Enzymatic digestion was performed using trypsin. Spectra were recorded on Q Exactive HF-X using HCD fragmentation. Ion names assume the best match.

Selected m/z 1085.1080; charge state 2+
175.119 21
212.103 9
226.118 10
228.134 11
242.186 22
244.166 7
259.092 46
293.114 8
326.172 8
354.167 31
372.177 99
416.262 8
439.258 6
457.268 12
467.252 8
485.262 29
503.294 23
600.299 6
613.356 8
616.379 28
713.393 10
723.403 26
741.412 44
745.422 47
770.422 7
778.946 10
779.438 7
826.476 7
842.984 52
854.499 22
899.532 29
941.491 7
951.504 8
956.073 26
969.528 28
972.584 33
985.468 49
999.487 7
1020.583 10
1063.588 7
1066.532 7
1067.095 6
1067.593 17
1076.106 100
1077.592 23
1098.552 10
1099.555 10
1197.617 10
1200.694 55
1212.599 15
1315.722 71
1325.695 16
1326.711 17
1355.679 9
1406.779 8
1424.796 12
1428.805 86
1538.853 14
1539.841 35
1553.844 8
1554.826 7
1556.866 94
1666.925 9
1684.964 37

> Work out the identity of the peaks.
175.119 y1 +R, 416.262 y3 +QL, 503.294 y4 +S, 616.379 y5 +L, 745.422 y6 +E, 972.584 y8 +KV, 1200.694 y10 +DL, 1315.722 y11 +D, 1428.805 y12 +L, 1556.866 y13 +Q, 1684.964 y14 +K, 842.984 y14 2+, 899.532 y15 2+ +L, 956.073 y16 2+ +L, 1020.583 y17 2+ +E, 259.092 b2 +EE, 372.177 b3 +L, 485.262 b4 +L, 613.356 b5 +K, 741.412 b6 +Q, 854.499 b7 +L, 969.528 b8 +D, 1424.796 b12, 1553.844 b13 +E, 1666.925 b14 +L, 826.476 y7-H2O, 1538.853 y13-H2O, 1539.841 y13-NH3, 770.422 y13-NH3 2+, 354.167 b3-H2O, 467.252 b4-H2O, 723.403 b6-H2O, 1406.779 b12-H2O, 457.268 a4, 1076.106 parent-H2O 2+, 242.186 int(LK)

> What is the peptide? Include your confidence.
1. EELLKQLDDLKVELSQLR, 99%

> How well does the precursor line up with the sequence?
Computed m/z 1085.1099, giving -1.8 ppm error.

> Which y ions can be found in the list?
y1, y3, y4, y5, y6, y8, y10, y11, y12, y13, y14, y15, y16 and y17.